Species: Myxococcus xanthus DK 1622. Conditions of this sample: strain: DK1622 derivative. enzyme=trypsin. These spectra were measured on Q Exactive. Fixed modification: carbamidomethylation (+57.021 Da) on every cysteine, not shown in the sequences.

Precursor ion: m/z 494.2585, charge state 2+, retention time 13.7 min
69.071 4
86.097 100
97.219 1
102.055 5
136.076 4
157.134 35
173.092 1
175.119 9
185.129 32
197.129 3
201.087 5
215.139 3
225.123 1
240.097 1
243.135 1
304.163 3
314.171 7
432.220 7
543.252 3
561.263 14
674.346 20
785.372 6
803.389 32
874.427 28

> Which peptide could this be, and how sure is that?
IAELEQER (0.99)

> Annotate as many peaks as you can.
Imm-L/I (86.097); a2+ (157.134); b2+ (185.129); y6+ (803.389); y7+ (874.427); y5+ (674.346); y4+ (561.263); y1+ (175.119); y3+ (432.220); b3+ (314.171); y6-H2O+ (785.372); internal AE (201.087); Imm-E (102.055); internal EL-CO (215.139); y2+ (304.163); y4-H2O+ (543.252); internal EL-H2O (225.123); internal AE-CO (173.092); internal EL (243.135)

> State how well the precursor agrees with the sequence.
Calculation gives m/z 494.2589, hence an error of -0.8 ppm.

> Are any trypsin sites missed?
No missed sites.